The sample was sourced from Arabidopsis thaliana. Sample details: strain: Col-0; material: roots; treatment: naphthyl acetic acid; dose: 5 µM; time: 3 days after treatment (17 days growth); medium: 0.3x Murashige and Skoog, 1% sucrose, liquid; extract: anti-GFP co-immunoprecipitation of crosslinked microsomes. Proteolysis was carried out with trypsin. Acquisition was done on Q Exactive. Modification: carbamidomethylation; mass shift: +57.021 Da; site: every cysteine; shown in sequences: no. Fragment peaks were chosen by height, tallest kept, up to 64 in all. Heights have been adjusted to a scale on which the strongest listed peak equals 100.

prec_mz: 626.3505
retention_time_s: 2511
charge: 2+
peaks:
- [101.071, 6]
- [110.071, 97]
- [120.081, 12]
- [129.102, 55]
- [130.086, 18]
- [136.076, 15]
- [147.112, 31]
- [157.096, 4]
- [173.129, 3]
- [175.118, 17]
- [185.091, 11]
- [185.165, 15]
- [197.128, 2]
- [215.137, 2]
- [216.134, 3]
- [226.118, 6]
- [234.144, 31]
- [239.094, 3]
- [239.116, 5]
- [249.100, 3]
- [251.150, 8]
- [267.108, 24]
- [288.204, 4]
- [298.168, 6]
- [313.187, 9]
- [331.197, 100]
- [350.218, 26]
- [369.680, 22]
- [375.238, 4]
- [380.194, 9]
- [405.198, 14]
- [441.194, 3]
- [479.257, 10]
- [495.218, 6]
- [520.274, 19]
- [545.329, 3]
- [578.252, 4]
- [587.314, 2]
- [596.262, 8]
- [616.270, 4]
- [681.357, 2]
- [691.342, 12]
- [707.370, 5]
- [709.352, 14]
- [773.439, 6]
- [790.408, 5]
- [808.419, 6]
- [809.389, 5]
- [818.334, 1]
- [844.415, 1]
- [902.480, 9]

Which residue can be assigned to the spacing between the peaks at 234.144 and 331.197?
Observed 97.053, residue mass 97.053, matched to proline (P).

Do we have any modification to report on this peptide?
No, nothing to report.

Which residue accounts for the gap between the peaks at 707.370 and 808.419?
Measured gap 101.049 versus residue mass 101.048: a match to threonine (T).

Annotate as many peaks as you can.
y1 at 147.112, y2 at 234.144, y3 at 331.197, y5 at 545.329, y7 at 773.439, y8 at 902.480, y9++ at 520.274, b3 at 350.218, b4 at 479.257, b6 at 707.370, b7 at 808.419, y1-H2O at 129.102, y1-NH3 at 130.086, y2-H2O at 216.134, y3-H2O at 313.187, b7-H2O at 790.408, a2 at 185.165, PS-CO internal at 157.096, PS internal at 185.091, TL-H2O internal at 197.128, TL internal at 215.137, HE-CO internal at 239.116, LH internal at 251.150, HE internal at 267.108, LHE internal at 380.194, HELD internal at 495.218, imm H at 110.071

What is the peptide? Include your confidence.
VLHELDTLPSK
How sure: confident, 99%

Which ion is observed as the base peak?
Peak at m/z 331.197, assigned y3: the last 3 residues (PSK), charge 1+.